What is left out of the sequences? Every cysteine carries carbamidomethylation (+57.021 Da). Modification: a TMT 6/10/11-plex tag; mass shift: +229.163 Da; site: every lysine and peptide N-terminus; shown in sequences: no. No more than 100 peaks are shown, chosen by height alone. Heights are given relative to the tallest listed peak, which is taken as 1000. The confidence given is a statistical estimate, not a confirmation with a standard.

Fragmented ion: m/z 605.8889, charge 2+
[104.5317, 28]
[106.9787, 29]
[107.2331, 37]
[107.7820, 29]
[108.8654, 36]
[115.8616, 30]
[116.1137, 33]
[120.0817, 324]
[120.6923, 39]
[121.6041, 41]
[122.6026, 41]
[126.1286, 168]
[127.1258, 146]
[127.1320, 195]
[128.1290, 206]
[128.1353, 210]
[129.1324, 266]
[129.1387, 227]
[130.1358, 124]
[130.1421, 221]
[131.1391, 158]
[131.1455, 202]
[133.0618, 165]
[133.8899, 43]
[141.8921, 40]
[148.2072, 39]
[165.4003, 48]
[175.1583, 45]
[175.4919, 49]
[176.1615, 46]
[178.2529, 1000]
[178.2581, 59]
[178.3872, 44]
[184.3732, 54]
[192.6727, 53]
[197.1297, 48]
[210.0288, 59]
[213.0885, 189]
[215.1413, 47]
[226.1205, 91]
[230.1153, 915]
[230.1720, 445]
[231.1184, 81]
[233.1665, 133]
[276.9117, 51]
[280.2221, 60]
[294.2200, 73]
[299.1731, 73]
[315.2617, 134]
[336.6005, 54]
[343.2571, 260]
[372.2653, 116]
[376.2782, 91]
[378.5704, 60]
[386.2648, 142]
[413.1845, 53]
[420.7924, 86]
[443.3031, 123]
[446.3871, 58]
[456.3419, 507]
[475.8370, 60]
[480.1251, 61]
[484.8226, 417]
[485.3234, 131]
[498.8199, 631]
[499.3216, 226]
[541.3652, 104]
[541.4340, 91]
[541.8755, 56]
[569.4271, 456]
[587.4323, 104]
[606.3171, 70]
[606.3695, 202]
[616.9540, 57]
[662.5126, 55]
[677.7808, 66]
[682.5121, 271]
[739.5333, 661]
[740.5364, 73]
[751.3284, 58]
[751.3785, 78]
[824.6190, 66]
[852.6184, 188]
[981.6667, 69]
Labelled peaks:
- y1 +N, 133.0618
- y2 +P, 230.1153
- b1 +L, 343.2571
- b2 +L, 456.3419
- b3 +L, 569.4271
- b4 +L, 682.5121
- b5 +G, 739.5333
- b6 +L, 852.6184
- b7 +E, 981.6667
- y2-NH3, 213.0885
- a1, 315.2617
- a3, 541.4340
- a6, 824.6190
- tag ion, 230.1720
- reporter ion, 126.1286
- reporter ion, 127.1258
- reporter ion, 127.1320
- reporter ion, 128.1290
- reporter ion, 128.1353
- reporter ion, 129.1324
- reporter ion, 129.1387
- reporter ion, 130.1358
- reporter ion, 130.1421
- reporter ion, 131.1391
- reporter ion, 131.1455
- y2 13C, 231.1184
- b5 13C, 740.5364
Leading candidate: LLLLGLEPN
Probability correct: 99%
PTMs: only the fixed ones; Monoisotopic mass: 1209.7536 Da; Precursor error: +8.0 ppm; Matched intensity: 53%; Bonds covered: 8 of 8; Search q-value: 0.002; Source protein: Sigma54 specific transcriptional regulator, Fis family (Dhaf_1361, B8G299); Organism: Desulfitobacterium hafniense; Order not shown by the fragments: none

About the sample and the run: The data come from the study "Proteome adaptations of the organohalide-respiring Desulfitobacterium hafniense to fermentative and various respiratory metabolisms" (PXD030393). Origin (species): Desulfitobacterium hafniense DCB-2. Conditions of this sample: strain: DCB-2; material: cells; extract: OFF-Gel peptide fraction; fraction: 01. enzyme=trypsin. Precursors were fragmented using HCD; instrument: Orbitrap Fusion Lumos.